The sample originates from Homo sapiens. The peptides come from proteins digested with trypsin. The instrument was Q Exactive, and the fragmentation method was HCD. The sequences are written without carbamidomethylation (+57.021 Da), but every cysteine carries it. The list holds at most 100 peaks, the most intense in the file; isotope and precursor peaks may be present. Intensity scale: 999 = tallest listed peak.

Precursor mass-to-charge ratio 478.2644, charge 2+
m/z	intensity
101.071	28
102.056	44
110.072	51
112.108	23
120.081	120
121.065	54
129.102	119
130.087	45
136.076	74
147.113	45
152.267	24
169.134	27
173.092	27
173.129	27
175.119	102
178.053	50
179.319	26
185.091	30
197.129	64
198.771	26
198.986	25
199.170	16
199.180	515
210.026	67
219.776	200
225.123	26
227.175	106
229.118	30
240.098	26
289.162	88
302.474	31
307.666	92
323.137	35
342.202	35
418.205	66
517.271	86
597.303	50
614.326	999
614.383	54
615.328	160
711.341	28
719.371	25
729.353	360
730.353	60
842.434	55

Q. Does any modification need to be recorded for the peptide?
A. Modifications to report: none.

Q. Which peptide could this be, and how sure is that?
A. IIDPNDLR
Posterior probability: 98%
Next best: none

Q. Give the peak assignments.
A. y1 at 175.119, y4 at 517.271, y5 at 614.326, y5 2+ at 307.666, y6 at 729.353, y7 at 842.434, b2 at 227.175, b3 at 342.202, y5-NH3 at 597.303, y6-H2O at 711.341, a2 at 199.180, ID internal at 229.118, y5 isotope at 615.328, y6 isotope at 730.353

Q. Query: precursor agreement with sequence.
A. Theoretical m/z = 478.2640, thus error = +0.8 ppm.